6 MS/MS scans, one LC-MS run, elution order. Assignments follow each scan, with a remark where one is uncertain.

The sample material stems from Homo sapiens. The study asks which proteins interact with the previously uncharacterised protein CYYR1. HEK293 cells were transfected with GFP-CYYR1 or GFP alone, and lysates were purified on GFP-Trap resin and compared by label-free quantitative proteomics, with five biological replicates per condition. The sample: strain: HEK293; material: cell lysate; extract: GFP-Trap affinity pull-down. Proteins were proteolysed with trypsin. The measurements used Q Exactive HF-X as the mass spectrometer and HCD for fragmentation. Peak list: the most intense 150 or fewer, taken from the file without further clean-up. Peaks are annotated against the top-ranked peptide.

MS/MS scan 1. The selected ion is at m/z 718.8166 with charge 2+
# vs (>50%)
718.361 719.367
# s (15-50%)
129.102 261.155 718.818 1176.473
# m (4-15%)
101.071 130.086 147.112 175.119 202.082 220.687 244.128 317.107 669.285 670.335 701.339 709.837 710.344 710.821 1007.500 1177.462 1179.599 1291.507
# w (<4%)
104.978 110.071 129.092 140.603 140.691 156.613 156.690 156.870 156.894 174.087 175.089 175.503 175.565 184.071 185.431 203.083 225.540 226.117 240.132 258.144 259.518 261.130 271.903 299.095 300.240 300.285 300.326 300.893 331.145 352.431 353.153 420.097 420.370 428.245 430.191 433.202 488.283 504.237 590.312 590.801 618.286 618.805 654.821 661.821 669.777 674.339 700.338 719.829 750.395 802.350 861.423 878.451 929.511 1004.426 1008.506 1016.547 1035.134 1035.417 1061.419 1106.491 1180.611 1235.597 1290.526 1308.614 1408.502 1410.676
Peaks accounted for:
| m/z | ion |
|---|---|
| 147.112 | y1 |
| 261.155 | y2 |
| 433.202 | y4 |
| 504.237 | y5 |
| 1106.491 | y10 |
| 669.285 | y12^2 |
| 331.145 | b3 |
| 802.350 | b7 |
| 1004.426 | b9 |
| 1176.473 | b11 |
| 1290.526 | b12 |
| 129.102 | y1-H2O |
| 130.086 | y1-NH3 |
| 244.128 | y2-NH3 |
| 718.818 | prec^2 |
| 101.071 | Q immonium |
Proposed sequence: VCQGEREMAGDNK
Reliability: confident
Molecular formula: C55H93N19O22S2; Error: +0.2 ppm; Explained intensity: 30%; Protein's organism: Homo sapiens

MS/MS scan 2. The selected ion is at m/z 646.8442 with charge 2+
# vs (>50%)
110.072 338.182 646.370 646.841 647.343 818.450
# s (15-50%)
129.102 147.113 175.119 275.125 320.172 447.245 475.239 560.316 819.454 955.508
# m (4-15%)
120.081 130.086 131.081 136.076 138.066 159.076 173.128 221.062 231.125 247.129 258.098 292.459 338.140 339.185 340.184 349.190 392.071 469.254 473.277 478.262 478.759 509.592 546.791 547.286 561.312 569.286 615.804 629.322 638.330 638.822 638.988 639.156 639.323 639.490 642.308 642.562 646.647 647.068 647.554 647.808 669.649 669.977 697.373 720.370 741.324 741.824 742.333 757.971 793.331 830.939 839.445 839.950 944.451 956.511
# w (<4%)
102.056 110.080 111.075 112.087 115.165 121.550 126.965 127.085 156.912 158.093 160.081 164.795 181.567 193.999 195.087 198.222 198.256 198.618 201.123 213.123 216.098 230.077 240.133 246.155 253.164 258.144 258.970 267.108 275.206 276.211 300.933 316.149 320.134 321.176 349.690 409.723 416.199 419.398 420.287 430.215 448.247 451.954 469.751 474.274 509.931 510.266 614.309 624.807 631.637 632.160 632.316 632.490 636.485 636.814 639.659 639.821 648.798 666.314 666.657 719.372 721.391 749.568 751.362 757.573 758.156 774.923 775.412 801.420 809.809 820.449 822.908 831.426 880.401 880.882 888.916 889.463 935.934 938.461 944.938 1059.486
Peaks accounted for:
| m/z | ion |
|---|---|
| 175.119 | y1 |
| 721.391 | y6 |
| 818.450 | y7 |
| 546.791 | y9^2 |
| 201.123 | b2 |
| 338.182 | b3 |
| 475.239 | b4 |
| 955.508 | b9 |
| 478.262 | b9^2 |
| 158.093 | y1-NH3 |
| 801.420 | y7-NH3 |
| 320.172 | b3-H2O |
| 469.254 | b9-H2O^2 |
| 173.128 | a2 |
| 447.245 | a4 |
| 638.330 | prec-NH3^2 |
| 646.841 | prec^2 |
| 247.129 | int(HH-CO) |
| 275.125 | int(HH) |
| 110.072 | H immonium |
| 112.087 | R-NH3 immonium |
| 136.076 | Y immonium |
| 111.075 | H immonium M+1 |
| 321.176 | b3-H2O M+1 |
| 339.185 | b3 M+1 |
| 448.247 | a4 M+1 |
| 478.759 | b9^2 M+1 |
| 647.343 | prec^2 M+1 |
| 819.454 | y7 M+1 |
| 956.511 | b9 M+1 |
Proposed sequence: SLHHPNIVGYR
Reliability: fairly confident
Molecular formula: C58H89N19O15; Error: -3.6 ppm; Explained intensity: 50%; Protein's organism: Homo sapiens

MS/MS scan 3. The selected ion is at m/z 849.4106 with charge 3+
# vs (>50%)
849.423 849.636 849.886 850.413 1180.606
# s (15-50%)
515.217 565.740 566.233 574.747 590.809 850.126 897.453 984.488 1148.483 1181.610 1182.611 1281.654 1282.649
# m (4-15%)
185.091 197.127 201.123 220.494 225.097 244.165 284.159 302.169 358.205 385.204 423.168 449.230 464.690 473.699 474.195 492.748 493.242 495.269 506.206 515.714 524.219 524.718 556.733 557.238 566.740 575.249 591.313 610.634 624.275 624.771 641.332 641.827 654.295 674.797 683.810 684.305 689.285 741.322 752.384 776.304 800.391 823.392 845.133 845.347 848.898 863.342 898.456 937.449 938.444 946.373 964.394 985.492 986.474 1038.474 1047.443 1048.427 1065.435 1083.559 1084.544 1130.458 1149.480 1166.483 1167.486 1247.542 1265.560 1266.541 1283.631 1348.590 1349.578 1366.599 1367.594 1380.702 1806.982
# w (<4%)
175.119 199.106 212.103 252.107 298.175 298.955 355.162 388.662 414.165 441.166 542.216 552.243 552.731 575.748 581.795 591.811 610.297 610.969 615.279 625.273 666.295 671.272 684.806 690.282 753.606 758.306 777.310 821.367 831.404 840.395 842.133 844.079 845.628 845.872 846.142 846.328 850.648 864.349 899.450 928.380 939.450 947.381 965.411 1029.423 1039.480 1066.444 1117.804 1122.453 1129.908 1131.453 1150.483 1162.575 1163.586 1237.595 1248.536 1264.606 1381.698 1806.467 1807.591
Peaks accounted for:
| m/z | ion |
|---|---|
| 244.165 | y2 |
| 358.205 | y3 |
| 495.269 | y4 |
| 800.391 | y7 |
| 897.453 | y8 |
| 449.230 | y8^2 |
| 984.488 | y9 |
| 492.748 | y9^2 |
| 1083.559 | y10 |
| 1180.606 | y11 |
| 590.809 | y11^2 |
| 1281.654 | y12 |
| 641.332 | y12^2 |
| 1380.702 | y13 |
| 225.097 | b2 |
| 441.166 | b4 |
| 542.216 | b5 |
| 689.285 | b6 |
| 776.304 | b7 |
| 388.662 | b7^2 |
| 863.342 | b8 |
| 964.394 | b9 |
| 1065.435 | b10 |
| 1166.483 | b11 |
| 1265.560 | b12 |
| 1366.599 | b13 |
| 683.810 | b13^2 |
| 1162.575 | y11-H2O |
| 1163.586 | y11-NH3 |
| 581.795 | y11-H2O^2 |
| 1264.606 | y12-NH3 |
| 423.168 | b4-H2O |
| 524.219 | b5-H2O |
| 671.272 | b6-H2O |
| 758.306 | b7-H2O |
| 845.347 | b8-H2O |
| 946.373 | b9-H2O |
| 473.699 | b9-H2O^2 |
| 1047.443 | b10-H2O |
| 1148.483 | b11-H2O |
| 574.747 | b11-H2O^2 |
| 1247.542 | b12-H2O |
| 624.275 | b12-H2O^2 |
| 1348.590 | b13-H2O |
| 674.797 | b13-H2O^2 |
| 185.091 | int(SP) |
| 197.127 | int(PV) |
| 199.106 | int(TP) |
| 201.123 | int(TV) |
| 212.103 | int(NP) |
| 252.107 | int(HN) |
| 284.159 | int(PVS) |
| 298.175 | int(VTP) |
| 302.169 | int(TTV) |
| 385.204 | int(TPVS) |
| 654.295 | int(PSFAHN) |
| 575.249 | b11-H2O^2 M+1 |
| 575.748 | b11-H2O^2 M+2 |
| 591.313 | y11^2 M+1 |
| 591.811 | y11^2 M+2 |
| 624.771 | b12-H2O^2 M+1 |
| 625.273 | b12-H2O^2 M+2 |
| 641.827 | y12^2 M+1 |
| 777.310 | b7 M+1 |
| 864.349 | b8 M+1 |
| 898.456 | y8 M+1 |
| 947.381 | b9-H2O M+1 |
| 985.492 | y9 M+1 |
| 1066.444 | b10 M+1 |
| 1149.480 | b11-H2O M+1 |
| 1150.483 | b11-H2O M+2 |
| 1167.486 | b11 M+1 |
| 1181.610 | y11 M+1 |
| 1182.611 | y11 M+2 |
| 1248.536 | b12-H2O M+1 |
| 1282.649 | y12 M+1 |
| 1367.594 | b13 M+1 |
| 1381.698 | y13 M+1 |
Proposed sequence: HSSETFSSTTTVTPVSPSFAHNPK
Reliability: confident
Molecular formula: C111H168N30O39; Error: +0.6 ppm; Explained intensity: 53%; Protein's organism: Homo sapiens

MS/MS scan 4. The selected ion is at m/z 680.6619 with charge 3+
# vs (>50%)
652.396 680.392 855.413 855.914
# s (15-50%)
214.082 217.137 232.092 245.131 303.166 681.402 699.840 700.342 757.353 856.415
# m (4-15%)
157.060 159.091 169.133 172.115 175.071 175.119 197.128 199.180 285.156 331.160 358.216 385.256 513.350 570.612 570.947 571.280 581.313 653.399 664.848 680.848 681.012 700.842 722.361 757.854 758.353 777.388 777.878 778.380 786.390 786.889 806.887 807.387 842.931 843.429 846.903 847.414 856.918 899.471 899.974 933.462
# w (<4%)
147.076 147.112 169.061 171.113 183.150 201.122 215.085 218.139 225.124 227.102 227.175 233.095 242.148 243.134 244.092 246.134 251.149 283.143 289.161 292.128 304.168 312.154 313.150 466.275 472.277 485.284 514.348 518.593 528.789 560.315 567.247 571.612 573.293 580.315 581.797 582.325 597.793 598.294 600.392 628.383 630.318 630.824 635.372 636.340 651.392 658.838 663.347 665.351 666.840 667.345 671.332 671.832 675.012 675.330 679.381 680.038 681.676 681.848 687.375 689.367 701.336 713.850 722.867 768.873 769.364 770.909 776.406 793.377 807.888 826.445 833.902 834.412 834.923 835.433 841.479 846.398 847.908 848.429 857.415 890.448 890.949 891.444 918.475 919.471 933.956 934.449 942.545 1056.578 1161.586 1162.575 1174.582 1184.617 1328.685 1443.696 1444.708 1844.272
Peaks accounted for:
| m/z | ion |
|---|---|
| 175.119 | y1 |
| 289.161 | y3 |
| 597.793 | y10^2 |
| 671.332 | y11^2 |
| 699.840 | y12^2 |
| 757.353 | y13^2 |
| 806.887 | y14^2 |
| 855.413 | y15^2 |
| 933.462 | y17^2 |
| 175.071 | b2 |
| 232.092 | b3 |
| 331.160 | b4 |
| 846.398 | b9 |
| 846.903 | y15-NH3^2 |
| 157.060 | b2-H2O |
| 214.082 | b3-H2O |
| 313.150 | b4-H2O |
| 147.076 | a2 |
| 303.166 | a4 |
| 312.154 | int(PVD) |
| 215.085 | b3-H2O M+1 |
| 233.095 | b3 M+1 |
| 304.168 | a4 M+1 |
| 598.294 | y10^2 M+1 |
| 671.832 | y11^2 M+1 |
| 700.342 | y12^2 M+1 |
| 700.842 | y12^2 M+2 |
| 757.854 | y13^2 M+1 |
| 758.353 | y13^2 M+2 |
| 807.387 | y14^2 M+1 |
| 807.888 | y14^2 M+2 |
| 855.914 | y15^2 M+1 |
| 856.415 | y15^2 M+2 |
| 856.918 | y15^2 M+3 |
| 933.956 | y17^2 M+1 |
| 934.449 | y17^2 M+2 |
Proposed sequence: SSGVPVDGFYTEEVRQGGR
Reliability: confident
Molecular formula: C87H134N26O31; Error: -3.4 ppm; Explained intensity: 45%; Protein's organism: Homo sapiens
Probable co-eluting peptide: MILIQDGSQNTNVDKPLR, 3+, precursor 681.36. Ions: b2 245.131, b3 358.216, y3 385.256, y4 513.350, y9 1056.578, y12 1328.685

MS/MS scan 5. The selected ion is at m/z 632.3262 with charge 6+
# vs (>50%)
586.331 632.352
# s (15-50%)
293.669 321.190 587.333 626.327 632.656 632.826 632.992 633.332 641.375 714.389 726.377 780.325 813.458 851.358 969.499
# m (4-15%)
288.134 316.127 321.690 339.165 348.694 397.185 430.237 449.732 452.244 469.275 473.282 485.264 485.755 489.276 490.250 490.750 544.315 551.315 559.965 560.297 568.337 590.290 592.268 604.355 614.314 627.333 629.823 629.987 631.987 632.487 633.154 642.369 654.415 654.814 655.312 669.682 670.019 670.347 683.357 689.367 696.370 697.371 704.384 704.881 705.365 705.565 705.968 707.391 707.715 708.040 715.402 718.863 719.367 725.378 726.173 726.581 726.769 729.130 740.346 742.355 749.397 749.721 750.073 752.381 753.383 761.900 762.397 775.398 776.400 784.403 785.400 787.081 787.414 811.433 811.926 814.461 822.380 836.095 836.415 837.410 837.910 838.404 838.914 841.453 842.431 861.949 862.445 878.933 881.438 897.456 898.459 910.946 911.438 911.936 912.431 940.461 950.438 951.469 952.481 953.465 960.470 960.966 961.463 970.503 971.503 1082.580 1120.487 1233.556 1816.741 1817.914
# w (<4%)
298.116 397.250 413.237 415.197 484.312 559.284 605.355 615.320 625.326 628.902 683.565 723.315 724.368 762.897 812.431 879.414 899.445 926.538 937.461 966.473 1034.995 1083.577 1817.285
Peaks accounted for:
| m/z | ion |
|---|---|
| 397.250 | y3 |
| 626.327 | y6 |
| 725.378 | y7 |
| 704.384 | y13^2 |
| 761.900 | y14^2 |
| 811.433 | y15^2 |
| 861.949 | y16^2 |
| 753.383 | y21^3 |
| 897.456 | y24^3 |
| 960.470 | b18^2 |
| 707.391 | y7-H2O |
| 836.415 | y8-NH3 |
| 937.461 | y9-NH3 |
| 951.469 | b18-H2O^2 |
| 627.333 | y6 M+1 |
| 704.881 | y13^2 M+1 |
| 762.397 | y14^2 M+1 |
| 762.897 | y14^2 M+2 |
| 862.445 | y16^2 M+1 |
| 960.966 | b18^2 M+1 |
| 961.463 | b18^2 M+2 |
Proposed sequence: VFGPGIEGKDVFREATTDFTVDSRPLTQVGGDHIK
Reliability: tentative
Probable co-eluting peptide: AVIEKIPEDDKPSFFGLPANIAR, 4+, precursor 632.60. Ions: b4 413.237, y4 473.282, y5 544.315, y6 641.375, b6 654.415

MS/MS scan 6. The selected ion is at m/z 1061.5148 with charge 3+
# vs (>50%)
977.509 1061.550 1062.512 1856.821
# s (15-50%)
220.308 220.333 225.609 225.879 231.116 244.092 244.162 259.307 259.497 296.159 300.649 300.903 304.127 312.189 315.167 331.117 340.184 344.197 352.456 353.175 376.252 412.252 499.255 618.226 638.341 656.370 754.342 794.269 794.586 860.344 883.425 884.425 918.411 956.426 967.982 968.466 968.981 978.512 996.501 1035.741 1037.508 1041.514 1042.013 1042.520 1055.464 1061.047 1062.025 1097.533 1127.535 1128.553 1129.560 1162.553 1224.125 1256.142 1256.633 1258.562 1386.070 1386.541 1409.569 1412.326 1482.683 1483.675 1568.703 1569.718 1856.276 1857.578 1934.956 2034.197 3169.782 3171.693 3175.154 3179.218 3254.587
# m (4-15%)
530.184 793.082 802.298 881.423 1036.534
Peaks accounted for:
| m/z | ion |
|---|---|
| 412.252 | y4 |
| 656.370 | y6 |
| 977.509 | y9 |
| 1482.683 | y14 |
| 1934.956 | y18 |
| 967.982 | y18^2 |
| 1041.514 | y19^2 |
| 618.226 | b6 |
| 860.344 | b8 |
| 956.426 | b9-NH3 |
| 1569.718 | b14-H2O |
| 978.512 | y9 M+1 |
| 1042.013 | y19^2 M+1 |
| 1042.520 | y19^2 M+2 |
| 1483.675 | y14 M+1 |
Proposed sequence: ASTDNEELLQFPLELCSDSLPSHPFPPAK
Reliability: fairly confident
Molecular formula: C142H216N34O47S; Error: -1.6 ppm; Explained intensity: 20%; Protein's organism: Homo sapiens